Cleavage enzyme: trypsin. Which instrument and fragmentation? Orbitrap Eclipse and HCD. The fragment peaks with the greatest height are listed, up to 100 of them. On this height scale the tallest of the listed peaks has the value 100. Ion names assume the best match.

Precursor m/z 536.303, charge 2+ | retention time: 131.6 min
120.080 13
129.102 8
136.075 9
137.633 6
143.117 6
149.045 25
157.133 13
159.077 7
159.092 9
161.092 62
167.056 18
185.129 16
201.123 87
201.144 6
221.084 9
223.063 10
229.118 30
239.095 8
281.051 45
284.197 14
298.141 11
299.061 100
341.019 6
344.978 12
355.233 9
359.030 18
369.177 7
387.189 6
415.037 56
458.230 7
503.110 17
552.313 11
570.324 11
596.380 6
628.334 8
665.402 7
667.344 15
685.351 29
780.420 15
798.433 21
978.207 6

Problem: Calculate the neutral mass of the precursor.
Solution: 1070.591 Da = 2 × (m/z − 1.00728).

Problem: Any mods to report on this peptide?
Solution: Negative.

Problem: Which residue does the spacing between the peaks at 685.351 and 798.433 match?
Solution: Delta = 113.082; match: leucine or isoleucine (L/I) (residue mass 113.084).

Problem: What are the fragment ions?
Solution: {"161.092": "y2 +AA", "229.118": "b2 +DL", "387.189": "b4 +SA", "458.230": "b5 +A", "628.334": "b7 +GI", "685.351": "b8 +G", "798.433": "b9 +L", "298.141": "b3-18", "369.177": "b4-18", "667.344": "b8-18", "780.420": "b9-18", "201.123": "a2", "284.197": "internal IGL", "355.233": "internal GLLA"}

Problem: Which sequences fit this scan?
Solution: DLSAAGIGLLAA
Reliability: very high, 99%
Next best: none close